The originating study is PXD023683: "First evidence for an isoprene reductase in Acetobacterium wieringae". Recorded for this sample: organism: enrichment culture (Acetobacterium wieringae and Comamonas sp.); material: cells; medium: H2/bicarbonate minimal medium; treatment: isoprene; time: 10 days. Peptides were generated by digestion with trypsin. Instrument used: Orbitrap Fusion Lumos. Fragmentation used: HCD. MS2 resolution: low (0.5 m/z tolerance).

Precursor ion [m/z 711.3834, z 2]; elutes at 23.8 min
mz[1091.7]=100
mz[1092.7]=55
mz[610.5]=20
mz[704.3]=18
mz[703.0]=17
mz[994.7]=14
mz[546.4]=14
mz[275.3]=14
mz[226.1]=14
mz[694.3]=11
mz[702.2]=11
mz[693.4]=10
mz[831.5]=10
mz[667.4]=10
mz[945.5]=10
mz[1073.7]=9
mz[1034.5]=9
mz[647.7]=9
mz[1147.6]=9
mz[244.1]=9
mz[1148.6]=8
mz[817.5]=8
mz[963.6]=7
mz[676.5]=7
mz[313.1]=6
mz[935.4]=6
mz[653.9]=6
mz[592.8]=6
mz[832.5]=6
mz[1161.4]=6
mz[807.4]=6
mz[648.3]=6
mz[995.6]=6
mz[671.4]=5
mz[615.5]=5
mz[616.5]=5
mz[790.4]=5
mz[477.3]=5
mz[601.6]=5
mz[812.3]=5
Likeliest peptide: SDKPYTDQVIKK
P(correct): 0.99
Alternatives: none found
Modifications: none | Intensity explained: 62% | Backbone bonds with an ion: 8 of 11 | Precursor neutral mass: 1420.752 Da
Peak assignments:
mz[1091.7]=100 (y9)
mz[1092.7]=55 (y9 13C)
mz[610.5]=20 (y10++)
mz[704.3]=18 (?)
mz[703.0]=17 (?)
mz[994.7]=14 (y8)
mz[546.4]=14 (y9++)
mz[275.3]=14 (y2)
mz[226.1]=14 (?)
mz[694.3]=11 (?)
mz[702.2]=11 (?)
mz[693.4]=10 (?)
mz[831.5]=10 (y7)
mz[667.4]=10 (?)
mz[945.5]=10 (?)
mz[1073.7]=9 (y9-H2O)
mz[1034.5]=9 (b9)
mz[647.7]=9 (?)
mz[1147.6]=9 (b10)
mz[244.1]=9 (?)
mz[1148.6]=8 (b10 13C)
mz[817.5]=8 (?)
mz[963.6]=7 (?)
mz[676.5]=7 (?)
mz[313.1]=6 (b3-H2O)
mz[935.4]=6 (b8)
mz[653.9]=6 (?)
mz[592.8]=6 (?)
mz[832.5]=6 (y7 13C)
mz[1161.4]=6 (?)
mz[807.4]=6 (b7)
mz[648.3]=6 (?)
mz[995.6]=6 (y8 13C)
mz[671.4]=5 (?)
mz[615.5]=5 (y5)
mz[616.5]=5 (?)
mz[790.4]=5 (b7-NH3)
mz[477.3]=5 (?)
mz[601.6]=5 (?)
mz[812.3]=5 (?)